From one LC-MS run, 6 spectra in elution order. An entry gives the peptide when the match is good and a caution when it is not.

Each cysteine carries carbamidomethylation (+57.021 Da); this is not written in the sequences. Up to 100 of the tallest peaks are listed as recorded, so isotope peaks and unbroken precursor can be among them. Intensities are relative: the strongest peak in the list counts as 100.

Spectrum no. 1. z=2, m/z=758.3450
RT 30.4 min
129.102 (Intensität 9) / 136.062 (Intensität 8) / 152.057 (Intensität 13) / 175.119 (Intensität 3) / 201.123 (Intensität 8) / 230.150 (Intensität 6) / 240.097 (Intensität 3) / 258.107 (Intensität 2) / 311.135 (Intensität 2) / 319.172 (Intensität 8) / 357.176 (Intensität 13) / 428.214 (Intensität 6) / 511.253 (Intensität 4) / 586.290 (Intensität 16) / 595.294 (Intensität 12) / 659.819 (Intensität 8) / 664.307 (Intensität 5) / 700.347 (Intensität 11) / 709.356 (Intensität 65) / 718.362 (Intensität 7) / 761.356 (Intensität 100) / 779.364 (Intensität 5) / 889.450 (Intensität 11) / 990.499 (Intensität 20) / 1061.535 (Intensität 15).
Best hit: VEQATKPS(+79.97)FESGR
Est. probability: 95%
Other contenders: n/a
Fragment ions: 175.119 = y1 +R; 319.172 = y3 +SG; 357.176 = b3 +VEQ; 428.214 = b4 +A; 664.307 = y6-98; 761.356 = y7-98; 889.450 = y8-98; 990.499 = y9-98; 1061.535 = y10-98; 659.819 = y12-98^2; 511.253 = b5-18; 201.123 = a2; 709.356 = precursor-98^2; 230.150 = internal TK; 240.097 = internal EQ-18; 258.107 = internal EQ

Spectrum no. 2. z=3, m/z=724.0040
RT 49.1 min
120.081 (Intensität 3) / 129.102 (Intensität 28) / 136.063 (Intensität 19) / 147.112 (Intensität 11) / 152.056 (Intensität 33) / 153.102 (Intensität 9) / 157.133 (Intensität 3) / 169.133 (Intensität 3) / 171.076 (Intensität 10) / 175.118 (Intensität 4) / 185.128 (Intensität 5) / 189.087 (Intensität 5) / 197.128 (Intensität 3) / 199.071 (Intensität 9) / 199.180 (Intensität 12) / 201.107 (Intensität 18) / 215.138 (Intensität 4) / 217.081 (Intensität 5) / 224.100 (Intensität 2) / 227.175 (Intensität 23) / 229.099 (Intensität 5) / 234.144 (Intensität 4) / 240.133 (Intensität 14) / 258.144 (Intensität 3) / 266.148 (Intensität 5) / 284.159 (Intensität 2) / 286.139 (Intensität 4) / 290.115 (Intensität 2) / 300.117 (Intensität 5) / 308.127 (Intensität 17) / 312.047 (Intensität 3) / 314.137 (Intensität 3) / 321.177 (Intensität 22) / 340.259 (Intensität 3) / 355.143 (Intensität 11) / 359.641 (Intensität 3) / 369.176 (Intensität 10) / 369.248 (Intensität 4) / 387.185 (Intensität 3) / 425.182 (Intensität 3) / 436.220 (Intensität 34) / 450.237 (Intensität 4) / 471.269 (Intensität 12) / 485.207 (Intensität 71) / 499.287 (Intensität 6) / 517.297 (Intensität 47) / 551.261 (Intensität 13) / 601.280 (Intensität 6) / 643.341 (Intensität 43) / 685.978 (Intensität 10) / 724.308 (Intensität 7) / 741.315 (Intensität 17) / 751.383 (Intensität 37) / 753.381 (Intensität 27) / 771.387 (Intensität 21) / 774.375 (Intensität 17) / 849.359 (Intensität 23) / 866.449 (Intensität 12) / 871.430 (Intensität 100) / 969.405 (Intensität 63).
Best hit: EKEVDGLLTSEPMGS(+79.97)PVSSK
Est. probability: 99%
Other contenders: n/a
Fragment ions: 147.112 = y1 +K; 234.144 = y2 +S; 321.177 = y3 +S; 517.297 = y5 +PV; 741.315 = y7 +GS(+79.97); 969.405 = y9 +PM; 485.207 = y9^2; 258.144 = b2 +EK; 387.185 = b3 +E; 601.280 = b5 +VD; 771.387 = b7 +GL; 129.102 = y1-18; 499.287 = y5-18; 643.341 = y7-98; 774.375 = y8-98; 871.430 = y9-98; 436.220 = y9-98^2; 240.133 = b2-18; 369.176 = b3-18; 753.381 = b7-18; 866.449 = b8-18; 169.133 = internal PV-28; 171.076 = internal TS-18; 189.087 = internal TS; 197.128 = internal PV; 199.071 = internal SE-18; 199.180 = internal LL-28; 215.138 = internal LT; 217.081 = internal SE; 227.175 = internal LL; 229.099 = internal PM; 266.148 = internal PVS-18; 284.159 = internal PVS; 286.139 = internal DGL

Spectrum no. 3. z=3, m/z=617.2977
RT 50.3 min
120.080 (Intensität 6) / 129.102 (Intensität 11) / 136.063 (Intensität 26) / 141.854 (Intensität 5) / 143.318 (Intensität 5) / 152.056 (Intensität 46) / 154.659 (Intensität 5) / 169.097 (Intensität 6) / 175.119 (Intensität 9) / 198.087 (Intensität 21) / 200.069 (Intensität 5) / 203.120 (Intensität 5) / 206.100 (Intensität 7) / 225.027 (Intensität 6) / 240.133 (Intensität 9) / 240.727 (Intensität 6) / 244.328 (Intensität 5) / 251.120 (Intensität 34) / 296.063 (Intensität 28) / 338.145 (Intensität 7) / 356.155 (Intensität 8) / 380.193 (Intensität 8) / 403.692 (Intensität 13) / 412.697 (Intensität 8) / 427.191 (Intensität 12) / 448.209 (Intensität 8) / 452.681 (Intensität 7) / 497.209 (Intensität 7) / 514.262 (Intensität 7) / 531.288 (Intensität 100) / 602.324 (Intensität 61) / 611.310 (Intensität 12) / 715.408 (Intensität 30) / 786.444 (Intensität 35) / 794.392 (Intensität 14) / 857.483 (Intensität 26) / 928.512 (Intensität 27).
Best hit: S(+79.97)GASAAPAASAAAALAPSATR
Est. probability: 90%
Other contenders: n/a
Fragment ions: 175.119 = y1 +R; 531.288 = y5; 602.324 = y6 +A; 715.408 = y7 +L; 786.444 = y8 +A; 857.483 = y9 +A; 928.512 = y10 +A; 225.027 = b2 +S(+79.97)G; 296.063 = b3 +A; 514.262 = y5-17; 198.087 = b3-98; 356.155 = b5-98; 427.191 = b6-98; 169.097 = internal AP; 240.133 = internal AAP

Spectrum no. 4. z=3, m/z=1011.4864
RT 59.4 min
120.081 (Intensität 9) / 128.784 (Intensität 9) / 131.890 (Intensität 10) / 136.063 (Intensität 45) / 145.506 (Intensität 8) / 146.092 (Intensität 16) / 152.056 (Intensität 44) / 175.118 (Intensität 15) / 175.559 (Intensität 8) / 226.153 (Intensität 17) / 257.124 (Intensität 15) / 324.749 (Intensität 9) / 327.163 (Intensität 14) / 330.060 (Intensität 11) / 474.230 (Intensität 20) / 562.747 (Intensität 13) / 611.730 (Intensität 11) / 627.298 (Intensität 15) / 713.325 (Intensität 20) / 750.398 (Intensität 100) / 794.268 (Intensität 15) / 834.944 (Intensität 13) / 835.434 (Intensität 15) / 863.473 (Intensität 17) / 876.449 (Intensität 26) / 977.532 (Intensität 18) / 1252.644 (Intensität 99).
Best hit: QQPTQFINPET(+79.97)PGYVGFANLPNQVHR
Est. probability: 90%
Other contenders: n/a
Fragment ions: 175.118 = y1 +R; 750.398 = y6; 863.473 = y7 +L; 977.532 = y8 +N; 1252.644 = y11 +GFA; 834.944 = y15^2; 257.124 = b2 +QQ; 876.449 = y16-98^2; 713.325 = b6-17; 327.163 = internal QPT; 474.230 = internal PTQF; 120.081 = imm(F)

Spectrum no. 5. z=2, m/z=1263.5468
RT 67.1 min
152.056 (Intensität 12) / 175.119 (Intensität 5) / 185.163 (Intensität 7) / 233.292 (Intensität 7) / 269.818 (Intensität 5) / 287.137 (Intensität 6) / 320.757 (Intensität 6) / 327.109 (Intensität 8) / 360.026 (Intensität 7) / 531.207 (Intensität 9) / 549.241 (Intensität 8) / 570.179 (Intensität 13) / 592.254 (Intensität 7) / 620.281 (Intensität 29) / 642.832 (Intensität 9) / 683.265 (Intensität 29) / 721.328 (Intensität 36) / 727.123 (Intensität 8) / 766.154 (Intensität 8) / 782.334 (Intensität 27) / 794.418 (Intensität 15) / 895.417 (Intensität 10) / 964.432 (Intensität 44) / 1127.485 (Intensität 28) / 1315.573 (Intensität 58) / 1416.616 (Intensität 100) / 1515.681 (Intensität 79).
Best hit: LVTS(+79.97)PCCIVTSTYGWTANMER
Est. probability: 75%
Other contenders: LVT(+79.97)SPCCIVTSTYGWTANMER (confidence 15%)
The peaks do not settle the modification site.
Fragment ions under the best match: 175.119 = y1 +R; 549.241 = y4 +NME; 620.281 = y5 +A; 721.328 = y6 +T; 964.432 = y8 +GW; 1127.485 = y9 +Y; 1315.573 = y11 +ST; 1416.616 = y12 +T; 1515.681 = y13 +V; 287.137 = y2-17; 185.163 = a2; 531.207 = internal PCCI

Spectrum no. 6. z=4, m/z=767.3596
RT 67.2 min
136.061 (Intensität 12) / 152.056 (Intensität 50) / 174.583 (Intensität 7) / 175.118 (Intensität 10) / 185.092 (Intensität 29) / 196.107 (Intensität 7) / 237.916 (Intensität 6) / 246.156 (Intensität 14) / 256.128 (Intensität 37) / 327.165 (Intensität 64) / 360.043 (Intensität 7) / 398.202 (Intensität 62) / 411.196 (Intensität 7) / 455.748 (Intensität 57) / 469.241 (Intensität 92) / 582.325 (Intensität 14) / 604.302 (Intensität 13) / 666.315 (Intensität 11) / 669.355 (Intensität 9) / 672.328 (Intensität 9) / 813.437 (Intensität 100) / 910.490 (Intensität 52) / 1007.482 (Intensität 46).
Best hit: (+42.01)-AAAAAALSGAGTPPAGGGAGGGGAGGGGS(+79.97)PPGGWAVAR
Est. probability: 80%
Other contenders: (+42.01)-AAAAAALSGAGT(+79.97)PPAGGGAGGGGAGGGGSPPGGWAVAR (confidence 10%)
The peaks do not settle the modification site.
Fragment ions under the best match: 175.118 = y1 +R; 246.156 = y2 +A; 813.437 = y8; 910.490 = y9 +P; 455.748 = y9^2; 185.092 = b2 +(+42.01)-AA; 256.128 = b3 +A; 327.165 = b4 +A; 398.202 = b5 +A; 469.241 = b6 +A; 582.325 = b7 +L; 669.355 = b8 +S; 604.302 = y14-98^2; 1007.482 = y26-98^2; 411.196 = internal PAGGGA

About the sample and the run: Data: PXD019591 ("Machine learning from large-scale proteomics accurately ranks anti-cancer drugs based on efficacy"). The origin of the sample is Homo sapiens. Sample conditions: material: cancer cell line. Proteins were subjected to digestion with trypsin. Acquisition instrument: Q Exactive Plus.